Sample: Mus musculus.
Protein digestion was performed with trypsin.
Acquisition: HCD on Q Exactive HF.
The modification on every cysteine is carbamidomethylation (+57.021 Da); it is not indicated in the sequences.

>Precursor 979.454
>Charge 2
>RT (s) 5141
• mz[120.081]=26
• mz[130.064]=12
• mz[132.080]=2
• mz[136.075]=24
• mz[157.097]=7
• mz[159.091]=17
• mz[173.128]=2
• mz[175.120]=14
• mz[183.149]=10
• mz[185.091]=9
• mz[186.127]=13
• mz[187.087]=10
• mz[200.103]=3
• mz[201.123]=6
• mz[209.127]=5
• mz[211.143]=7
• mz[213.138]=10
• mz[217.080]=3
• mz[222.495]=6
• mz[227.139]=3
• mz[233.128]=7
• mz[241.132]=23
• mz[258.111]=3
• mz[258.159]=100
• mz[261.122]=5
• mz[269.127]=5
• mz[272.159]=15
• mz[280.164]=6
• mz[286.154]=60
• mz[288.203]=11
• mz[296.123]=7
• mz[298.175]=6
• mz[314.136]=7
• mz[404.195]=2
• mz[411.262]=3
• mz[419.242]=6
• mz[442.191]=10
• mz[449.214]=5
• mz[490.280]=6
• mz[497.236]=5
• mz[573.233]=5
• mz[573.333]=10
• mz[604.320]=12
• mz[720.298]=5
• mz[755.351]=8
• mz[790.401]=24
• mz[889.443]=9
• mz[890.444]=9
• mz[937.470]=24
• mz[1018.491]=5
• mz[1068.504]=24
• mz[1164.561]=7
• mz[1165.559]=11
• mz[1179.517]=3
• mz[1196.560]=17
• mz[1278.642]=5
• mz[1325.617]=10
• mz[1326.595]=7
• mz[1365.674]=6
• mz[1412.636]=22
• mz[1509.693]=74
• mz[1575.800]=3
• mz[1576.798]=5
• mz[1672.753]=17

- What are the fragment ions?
  258.16 (a2), 1509.69 (y12), 286.15 (b2), 120.08 (imm. F), 136.08 (imm. Y), 1068.50 (y8), 790.40 (y6), 937.47 (y7), 1412.64 (y11), 1196.56 (y9), 159.09 (imm. W), 1672.75 (y13), 175.12 (y1), 604.32 (y5), 288.20 (y2), 1325.62 (y10), 442.19 (int(PSEQ)), 185.09 (int(PS)), 755.35 (y12^2), 314.14 (int(PSE)), 233.13 (int(YP-28)), 296.12 (int(PSE-18)), 157.10 (int(PS-28)), 419.24 (y3), 490.28 (y4), 720.30 (int(PSEQMF)), 449.21 (b3), 573.23 (int(PSEQM)), 261.12 (int(YP)), 217.08 (int(SE))

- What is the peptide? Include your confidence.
  WVYPSEQMFWNAMLR
Match confidence: 0.99
Competing matches: none found

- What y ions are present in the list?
  y1, y2, y3, y4, y5, y6, y7, y8, y9, y10, y11, y12 and y13.

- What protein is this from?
  Holocytochrome c-type synthase (Hccs, P53702), residues 122 to 136.

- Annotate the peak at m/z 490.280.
  m/z 490.280 is due to y4, that is, the last 4 residues (AMLR), charge 1+.